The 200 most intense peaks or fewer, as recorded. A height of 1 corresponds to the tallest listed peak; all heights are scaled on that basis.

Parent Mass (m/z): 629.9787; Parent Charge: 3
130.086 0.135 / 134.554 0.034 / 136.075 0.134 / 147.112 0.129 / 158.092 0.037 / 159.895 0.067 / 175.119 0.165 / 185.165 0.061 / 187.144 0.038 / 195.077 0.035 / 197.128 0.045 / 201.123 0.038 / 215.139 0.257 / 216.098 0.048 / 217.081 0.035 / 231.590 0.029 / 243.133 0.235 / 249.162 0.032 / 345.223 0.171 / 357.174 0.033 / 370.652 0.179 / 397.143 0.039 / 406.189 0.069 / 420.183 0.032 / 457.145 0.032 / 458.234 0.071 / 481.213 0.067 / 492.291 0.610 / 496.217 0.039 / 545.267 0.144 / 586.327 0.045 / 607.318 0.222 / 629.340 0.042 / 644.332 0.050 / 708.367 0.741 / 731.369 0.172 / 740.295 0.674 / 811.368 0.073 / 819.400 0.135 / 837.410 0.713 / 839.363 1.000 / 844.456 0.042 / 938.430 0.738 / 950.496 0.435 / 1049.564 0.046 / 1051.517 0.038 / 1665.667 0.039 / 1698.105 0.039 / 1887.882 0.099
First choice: (cam)-ASQHGSDVVIETDFGLR
Posterior probability: 65%
Measured neutral mass: 1886.914 Da
Peak assignments: 158.092 -> y1-17, 175.119 -> y1, 215.139 -> internal IE-28, 216.098 -> b2, 217.081 -> internal TD, 243.133 -> internal IE, 345.223 -> y3, 370.652 -> b7^2, 397.143 -> internal HGSD, 420.183 -> b8^2, 481.213 -> b4, 492.291 -> y4, 607.318 -> y5, 708.367 -> y6, 740.295 -> b7, 811.368 -> a8, 819.400 -> y7-18, 837.410 -> y7, 839.363 -> b8, 938.430 -> b9, 950.496 -> y8, 1049.564 -> y9, 1051.517 -> b10

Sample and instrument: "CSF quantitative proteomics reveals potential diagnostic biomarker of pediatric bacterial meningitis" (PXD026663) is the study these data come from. The biological source of the sample is Homo sapiens. CSF 50 ul, RapigestSF denaturation, DTT reduction, IAM alkylation, overnight trypsin digestion, desalting; nanoLC (EASY-nLC 1000) Q Exactive Plus, 120 min gradient, DDA HCD. Sample details: material: cerebrospinal fluid. For digestion, trypsin was used. The peak lists were processed by MaxQuant, which moves fragments of known charge to their 1+ m/z.